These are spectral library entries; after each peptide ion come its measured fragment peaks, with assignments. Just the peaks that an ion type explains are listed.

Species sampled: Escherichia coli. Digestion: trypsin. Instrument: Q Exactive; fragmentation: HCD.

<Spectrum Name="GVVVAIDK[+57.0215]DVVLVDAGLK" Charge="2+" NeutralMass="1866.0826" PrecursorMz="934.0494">
<mz>129.102 130.086 143.118 147.113 157.097 157.133 171.112 171.149 185.128 185.164 199.144 213.159 242.149 242.186 244.092 256.165 260.196 270.180 284.197 299.208 301.151 314.172 317.218 327.239 355.234 357.176 388.256 398.276 399.224 416.177 426.270 503.282 515.249 529.265 602.350 607.365 715.437 721.418 756.935 806.472 814.503 913.579 954.532 1010.583 1028.602 1053.588 1152.656 1213.707 1265.738 1328.747 1441.829 1512.853 1611.933</mz>
<intensity>50 15 13 25 28 5 8 11 6 4 15 5 17 5 7 100 10 9 6 10 9 6 16 7 30 5 42 16 4 6 25 31 8 8 18 7 22 5 14 6 19 13 17 9 21 9 10 12 4 20 13 24 10</intensity>
<label>"a2" "y1-NH3" "internal-VA-CO" "y1" "b2" "internal-AI-CO" "internal-VA" "internal-VV-CO" "internal-AI" "internal-VL-CO" "internal-VV" "internal-VL" "internal-AGL" "y2-H2O" "internal-DAG" "b3" "y2" "internal-VVA" "internal-VAI" "y3-H2O" "internal-DK[+57.0215]" "internal-DVV" "y3" "a4" "b4" "internal-DAGL" "y4" "a5" "internal-VAID" "internal-DK[+57.0215]D" "b5" "y5" "internal-DK[+57.0215]DV" "internal-IDK[+57.0215]D" "y6" "y11(2+)" "y7" "y13(2+)" "y14(2+)" "y15(2+)" "y8" "y9" "b9" "y10-H2O" "y10" "b10" "b11" "y11" "b12" "y12" "y13" "y14" "y15"</label>
</Spectrum>
P(correct): 90%